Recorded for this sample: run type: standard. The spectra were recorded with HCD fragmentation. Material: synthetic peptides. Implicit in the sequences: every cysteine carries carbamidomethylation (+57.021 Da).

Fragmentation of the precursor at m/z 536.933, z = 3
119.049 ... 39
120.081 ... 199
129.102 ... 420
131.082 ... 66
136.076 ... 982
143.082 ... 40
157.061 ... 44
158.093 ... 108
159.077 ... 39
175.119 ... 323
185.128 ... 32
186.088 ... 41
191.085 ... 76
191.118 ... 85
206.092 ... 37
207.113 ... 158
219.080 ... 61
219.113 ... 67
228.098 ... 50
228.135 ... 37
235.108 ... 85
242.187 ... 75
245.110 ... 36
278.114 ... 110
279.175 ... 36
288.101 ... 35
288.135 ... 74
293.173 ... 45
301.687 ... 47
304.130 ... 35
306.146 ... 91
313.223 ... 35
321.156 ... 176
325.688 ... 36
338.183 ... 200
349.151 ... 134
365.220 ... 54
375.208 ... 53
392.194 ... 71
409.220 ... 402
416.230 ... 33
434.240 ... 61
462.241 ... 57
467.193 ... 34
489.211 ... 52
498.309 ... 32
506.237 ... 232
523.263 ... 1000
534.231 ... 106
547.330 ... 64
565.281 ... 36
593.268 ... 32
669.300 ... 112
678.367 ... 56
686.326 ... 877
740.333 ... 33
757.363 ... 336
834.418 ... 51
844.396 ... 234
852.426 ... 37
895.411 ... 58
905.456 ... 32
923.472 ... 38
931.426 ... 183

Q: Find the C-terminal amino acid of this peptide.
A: Arginine (R).

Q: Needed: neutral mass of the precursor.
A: It is 1607.777 Da, since (m/z − 1.00728) × 3 gives that value.

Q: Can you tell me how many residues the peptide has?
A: Length: 14 residues.

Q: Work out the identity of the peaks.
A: 120.081 imm. F, 131.082 internal SA-CO, 136.076 imm. Y, 158.093 y1-NH3, 159.077 internal SA, 175.119 y1, 186.088 internal NA, 191.085 internal SM-CO, 191.118 internal AF-CO, 207.113 internal FS-CO, 219.080 internal SM, 219.113 internal AF, 235.108 internal FS, 242.187 b2, 278.114 internal YN, 288.135 internal AFS-H2O, 306.146 internal AFS, 313.223 b3, 321.156 y2-NH3, 338.183 y2, 349.151 internal AYN, 392.194 y3-NH3, 409.220 y3, 434.240 internal KAFS, 462.241 b9++, 506.237 y4-NH3, 523.263 y4, 547.330 b5, 669.300 y5-NH3, 678.367 b6, 686.326 y5, 740.333 y6-NH3, 757.363 y6, 834.418 b8-H2O, 844.396 y7, 852.426 b8, 905.456 b9-H2O, 923.472 b9, 931.426 y8

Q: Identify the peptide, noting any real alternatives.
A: LKAFSMSSAYNAYR
Confidence in the match: 0.95
Other possibilities: KLAFSMSSAYNAYR, 0.05
The order of two neighbouring residues is in doubt.